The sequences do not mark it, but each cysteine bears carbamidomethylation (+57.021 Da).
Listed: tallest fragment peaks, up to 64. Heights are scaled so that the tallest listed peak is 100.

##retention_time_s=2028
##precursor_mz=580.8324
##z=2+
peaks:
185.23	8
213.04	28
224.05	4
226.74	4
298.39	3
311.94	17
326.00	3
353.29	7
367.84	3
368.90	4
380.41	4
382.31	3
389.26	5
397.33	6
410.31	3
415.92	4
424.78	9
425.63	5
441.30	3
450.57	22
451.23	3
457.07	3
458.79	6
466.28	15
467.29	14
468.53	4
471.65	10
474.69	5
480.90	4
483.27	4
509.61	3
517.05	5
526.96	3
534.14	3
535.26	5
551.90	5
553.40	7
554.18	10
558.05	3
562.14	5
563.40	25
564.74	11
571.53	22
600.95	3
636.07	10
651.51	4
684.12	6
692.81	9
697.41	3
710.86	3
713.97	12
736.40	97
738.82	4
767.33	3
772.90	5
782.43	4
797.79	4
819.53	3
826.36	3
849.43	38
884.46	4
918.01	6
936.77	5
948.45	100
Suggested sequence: VIVLPESFEK, high
Modifications: none; Molecular formula: C55H89N11O16; Precursor error: +1.2 ppm; Matched intensity: 46%; Bonds covered: 4 of 9; Protein: Phosphate acetyltransferase (pta, A0A136WB98); Location: 83-92; Taxon: Anaerotignum neopropionicum; Neutral mass: 1159.650 Da
Marked peaks:
m/z 185.23: a2
m/z 213.04: b2
m/z 311.94: b3
m/z 397.33: a4
m/z 651.51: b6
m/z 736.40: y6
m/z 849.43: y7
m/z 948.45: y8

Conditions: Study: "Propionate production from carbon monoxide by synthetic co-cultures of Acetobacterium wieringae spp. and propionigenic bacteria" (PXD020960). The study covers Acetobacterium wieringae and Anaerotignum neopropionicum DSM 3847. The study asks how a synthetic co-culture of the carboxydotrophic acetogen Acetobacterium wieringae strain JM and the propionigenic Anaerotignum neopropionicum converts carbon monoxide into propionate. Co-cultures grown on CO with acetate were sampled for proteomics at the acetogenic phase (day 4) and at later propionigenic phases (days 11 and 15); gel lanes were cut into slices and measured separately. Experimental condition: strain: Acetobacterium wieringae strain JM + Anaerotignum neopropionicum DSM 3847; material: cell pellet; treatment: carbon monoxide with 20 mM acetate; medium: basal medium with 1 mM formate, 0.1 g/L yeast extract, 20 mM acetate, CO/N2/CO2 (50:30:20) headspace; time: day 15; extract: SDS lysate, in-gel trypsin digest; fraction: gel slice 1. Proteins were proteolysed with trypsin. Spectra were recorded on LTQ Orbitrap using CID fragmentation. Fragment masses are of low resolution, good to about 0.5 m/z.